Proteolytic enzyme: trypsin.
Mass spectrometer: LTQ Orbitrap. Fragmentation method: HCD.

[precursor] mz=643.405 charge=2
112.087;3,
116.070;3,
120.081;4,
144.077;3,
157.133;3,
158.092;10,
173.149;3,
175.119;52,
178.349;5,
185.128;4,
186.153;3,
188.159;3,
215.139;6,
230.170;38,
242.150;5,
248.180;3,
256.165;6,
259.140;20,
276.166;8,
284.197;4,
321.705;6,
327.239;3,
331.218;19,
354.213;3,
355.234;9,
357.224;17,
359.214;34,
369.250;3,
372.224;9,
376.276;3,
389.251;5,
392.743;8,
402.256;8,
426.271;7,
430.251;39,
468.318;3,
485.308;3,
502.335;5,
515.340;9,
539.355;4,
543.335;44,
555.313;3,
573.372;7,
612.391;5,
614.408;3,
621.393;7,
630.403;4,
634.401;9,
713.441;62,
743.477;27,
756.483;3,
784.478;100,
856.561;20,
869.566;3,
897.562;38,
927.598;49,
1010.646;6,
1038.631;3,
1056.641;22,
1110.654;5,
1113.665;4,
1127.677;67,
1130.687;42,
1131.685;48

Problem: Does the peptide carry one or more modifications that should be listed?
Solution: Yes. Mods: a TMT 6/10/11-plex tag on the N-terminus.

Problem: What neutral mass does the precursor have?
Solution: 1284.795 Da. Working: subtract the proton mass 1.00728 from the m/z, then multiply by 2.

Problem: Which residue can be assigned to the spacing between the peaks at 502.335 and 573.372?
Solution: gap=71.037; residue=alanine (A); residue mass=71.037

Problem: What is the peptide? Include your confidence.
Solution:
1. (+229.16)-EAIVAALLTR (high)

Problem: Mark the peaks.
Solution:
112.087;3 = imm. R-NH3,
116.070;3 = none,
120.081;4 = none,
144.077;3 = none,
157.133;3 = int. AI-CO,
158.092;10 = y1-NH3,
173.149;3 = none,
175.119;52 = y1,
178.349;5 = none,
185.128;4 = int. AI,
186.153;3 = none,
188.159;3 = none,
215.139;6 = int. LT,
230.170;38 = intact tag,
242.150;5 = int. VAA,
248.180;3 = none,
256.165;6 = int. AAL,
259.140;20 = y2-NH3,
276.166;8 = y2,
284.197;4 = int. AIV,
321.705;6 = none,
327.239;3 = none,
331.218;19 = a1,
354.213;3 = none,
355.234;9 = int. AIVA,
357.224;17 = none,
359.214;34 = b1,
369.250;3 = int. AALL,
372.224;9 = y3-NH3,
376.276;3 = none,
389.251;5 = y3,
392.743;8 = none,
402.256;8 = a2,
426.271;7 = none,
430.251;39 = b2,
468.318;3 = none,
485.308;3 = y4-NH3,
502.335;5 = y4,
515.340;9 = a3,
539.355;4 = none,
543.335;44 = b3,
555.313;3 = none,
573.372;7 = y5,
612.391;5 = none,
614.408;3 = none,
621.393;7 = none,
630.403;4 = none,
634.401;9 = parent-H2O++,
713.441;62 = b5,
743.477;27 = y7,
756.483;3 = a6,
784.478;100 = b6,
856.561;20 = y8,
869.566;3 = a7,
897.562;38 = b7,
927.598;49 = y9,
1010.646;6 = b8,
1038.631;3 = none,
1056.641;22 = none,
1110.654;5 = none,
1113.665;4 = none,
1127.677;67 = none,
1130.687;42 = none,
1131.685;48 = none

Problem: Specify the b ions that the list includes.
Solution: b1, b2, b3, b5, b6, b7 and b8.

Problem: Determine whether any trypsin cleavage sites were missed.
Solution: It has none.

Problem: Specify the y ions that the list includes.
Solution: y1, y2, y3, y4, y5, y7, y8 and y9.

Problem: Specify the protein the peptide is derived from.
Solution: Probable ATP-dependent RNA helicase DDX27 (DDX27, Q96GQ7, Homo sapiens), residues 420 to 429.